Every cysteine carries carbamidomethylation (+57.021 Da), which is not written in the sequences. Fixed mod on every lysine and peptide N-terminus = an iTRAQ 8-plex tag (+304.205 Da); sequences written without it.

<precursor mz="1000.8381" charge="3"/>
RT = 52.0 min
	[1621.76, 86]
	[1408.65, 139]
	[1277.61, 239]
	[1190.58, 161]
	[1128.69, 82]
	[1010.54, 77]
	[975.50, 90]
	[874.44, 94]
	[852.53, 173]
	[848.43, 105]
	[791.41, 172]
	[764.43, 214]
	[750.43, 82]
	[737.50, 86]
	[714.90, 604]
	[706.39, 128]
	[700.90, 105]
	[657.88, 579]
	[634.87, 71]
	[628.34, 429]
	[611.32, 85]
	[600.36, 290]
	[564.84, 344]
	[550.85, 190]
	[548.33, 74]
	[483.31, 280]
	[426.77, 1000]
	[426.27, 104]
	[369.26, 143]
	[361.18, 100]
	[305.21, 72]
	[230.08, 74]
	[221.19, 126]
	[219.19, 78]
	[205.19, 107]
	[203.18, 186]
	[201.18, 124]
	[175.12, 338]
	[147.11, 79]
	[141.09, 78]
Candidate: KDLYAN[+0.9840]NVMSGGTTM[+15.9949]YPGIADR with an M+1 precursor
Confidence: 85%
Could also be: another sequence or form, probability 15%
Calculated mass: 2998.4990 Da; Explained intensity: 71%; Neutral mass: 2999.492 Da (M+1 peak); Order not shown by the fragments: M9-M15, P17-I19, A20-D21
Assignments:
	[1621.76, 86] ?
	[1408.65, 139] y14-CH4SO
	[1277.61, 239] ?
	[1190.58, 161] y12-CH4SO
	[1128.69, 82] b4
	[1010.54, 77] ?
	[975.50, 90] ?
	[874.44, 94] ?
	[852.53, 173] b2
	[848.43, 105] ?
	[791.41, 172] y7
	[764.43, 214] b8^2+
	[750.43, 82] ?
	[737.50, 86] b1
	[714.90, 604] b7^2+
	[706.39, 128] b7-NH3^2+
	[700.90, 105] ?
	[657.88, 579] b6^2+
	[634.87, 71] ?
	[628.34, 429] y6
	[611.32, 85] y6-NH3
	[600.36, 290] b5^2+
	[564.84, 344] b4^2+
	[550.85, 190] ?
	[548.33, 74] ?
	[483.31, 280] b3^2+
	[426.77, 1000] b2^2+
	[426.27, 104] ?
	[369.26, 143] b1^2+
	[361.18, 100] y3
	[305.21, 72] ?
	[230.08, 74] internal N[+0.9840]N
	[221.19, 126] ?
	[219.19, 78] ?
	[205.19, 107] ?
	[203.18, 186] ?
	[201.18, 124] ?
	[175.12, 338] y1
	[147.11, 79] ?
	[141.09, 78] ?

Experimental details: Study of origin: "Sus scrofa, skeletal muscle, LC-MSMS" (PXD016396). The sample was sourced from Sus scrofa domesticus. Recorded for this sample: run type: fraction series; strain: Duroc x Landrace x Large White crossbred; material: longissimus dorsi skeletal muscle; multiplexed diets: control (1.31% lysine), lysine deficiency (0.83% lysine), lysine rescue, pooled reference; fraction: 14. The digesting enzyme was trypsin. The spectra come from Orbitrap Fusion, and fragmentation was by HCD.